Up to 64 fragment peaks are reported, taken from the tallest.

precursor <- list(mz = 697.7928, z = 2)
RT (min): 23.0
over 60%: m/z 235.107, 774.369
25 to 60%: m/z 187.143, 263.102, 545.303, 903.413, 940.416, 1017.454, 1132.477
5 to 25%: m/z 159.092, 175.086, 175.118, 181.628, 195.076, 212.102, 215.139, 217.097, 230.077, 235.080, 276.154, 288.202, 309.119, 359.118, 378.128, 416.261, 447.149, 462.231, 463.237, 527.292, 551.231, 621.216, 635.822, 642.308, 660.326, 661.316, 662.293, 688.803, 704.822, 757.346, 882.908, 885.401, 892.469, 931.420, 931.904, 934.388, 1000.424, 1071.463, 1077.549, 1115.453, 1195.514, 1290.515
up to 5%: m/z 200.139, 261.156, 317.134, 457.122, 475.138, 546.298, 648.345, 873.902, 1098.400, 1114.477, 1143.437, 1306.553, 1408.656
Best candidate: DFDNENDEQLR (99%)
Calculated mass: 1393.5746 Da; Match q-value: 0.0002; Species: Saccharomyces cerevisiae; Cleavage: one end was not made by the enzyme
Fragment annotation: 235.107: a2, 774.369: y6, 1132.477: y9, 1017.454: y8, 903.413: y7, 263.102: b2, 545.303: y4, 1115.453: y9-17, 660.326: y5, 175.118: y1, 288.202: y2, 416.261: y3, 378.128: b3, 885.401: y7-18, 359.118: internal DNE, 621.216: b5, 1000.424: y8-17, 757.346: y6-17, 230.077: internal DN, 527.292: y4-18, 1114.477: y9-18, 475.138: b4-17

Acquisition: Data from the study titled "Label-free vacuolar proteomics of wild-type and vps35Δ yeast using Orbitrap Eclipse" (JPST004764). Source organism: Saccharomyces cerevisiae. Sample conditions: strain: BY4741; material: isolated vacuoles; genotype: vps35 deletion; time: stationary phase. The sample was digested using trypsin. Which instrument and fragmentation? Orbitrap Eclipse and HCD.